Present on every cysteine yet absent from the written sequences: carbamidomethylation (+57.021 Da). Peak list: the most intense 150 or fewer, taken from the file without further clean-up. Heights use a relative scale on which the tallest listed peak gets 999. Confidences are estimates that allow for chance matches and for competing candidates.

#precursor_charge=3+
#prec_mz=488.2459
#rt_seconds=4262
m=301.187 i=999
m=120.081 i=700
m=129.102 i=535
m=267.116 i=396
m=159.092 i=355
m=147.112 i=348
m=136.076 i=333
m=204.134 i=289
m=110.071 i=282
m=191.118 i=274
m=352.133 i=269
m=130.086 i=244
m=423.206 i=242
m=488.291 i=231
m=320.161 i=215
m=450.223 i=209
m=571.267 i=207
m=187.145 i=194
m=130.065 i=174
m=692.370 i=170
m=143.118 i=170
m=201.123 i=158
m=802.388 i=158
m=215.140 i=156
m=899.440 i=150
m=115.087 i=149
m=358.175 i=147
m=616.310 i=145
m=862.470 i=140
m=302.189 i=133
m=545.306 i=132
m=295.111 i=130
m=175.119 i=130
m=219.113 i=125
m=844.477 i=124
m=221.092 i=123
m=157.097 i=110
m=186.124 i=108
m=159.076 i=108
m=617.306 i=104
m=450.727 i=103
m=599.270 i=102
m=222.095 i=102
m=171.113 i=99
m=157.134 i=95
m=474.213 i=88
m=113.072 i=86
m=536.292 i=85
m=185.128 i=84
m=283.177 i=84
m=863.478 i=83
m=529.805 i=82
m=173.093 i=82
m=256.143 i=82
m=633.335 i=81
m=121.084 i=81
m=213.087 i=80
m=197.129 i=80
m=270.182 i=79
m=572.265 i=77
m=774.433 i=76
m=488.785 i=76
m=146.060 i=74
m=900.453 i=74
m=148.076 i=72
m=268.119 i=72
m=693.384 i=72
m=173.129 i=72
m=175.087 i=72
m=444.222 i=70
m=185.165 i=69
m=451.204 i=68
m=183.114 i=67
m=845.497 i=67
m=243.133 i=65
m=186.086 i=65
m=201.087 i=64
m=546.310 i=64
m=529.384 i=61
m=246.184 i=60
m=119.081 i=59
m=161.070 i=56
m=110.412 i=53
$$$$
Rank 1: MYGVLPWN[-17.0265]AFPGK, probability 65%; else none of these, probability 35%
Observed mass: 1461.716 Da
Peak annotations: 147.11 [y1] | 204.13 [y2] | 301.19 [y3] | 616.31 [y6] | 802.39 [y7] | 899.44 [y8] | 450.22 [y8++] | 295.11 [b2] | 352.13 [b3] | 451.20 [b4] | 129.10 [y1-H2O] | 130.09 [y1-NH3] | 186.12 [y2-H2O] | 283.18 [y3-H2O] | 267.12 [a2] | 423.21 [a4] | 157.10 [internal GV] | 191.12 [internal AF-CO] | 219.11 [internal AF] | 221.09 [internal YG] | 270.18 [internal GVL] | 320.16 [internal YGV] | 120.08 [immonium F] | 136.08 [immonium Y] | 159.09 [immonium W] | 121.08 [immonium F isotope] | 268.12 [a2 isotope] | 302.19 [y3 isotope] | 450.73 [y8++ isotope]

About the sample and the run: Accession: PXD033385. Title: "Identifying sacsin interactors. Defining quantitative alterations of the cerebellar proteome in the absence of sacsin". The study's record names Homo sapiens and Mus musculus. Proteolytic enzyme: trypsin. Fragmentation by HCD.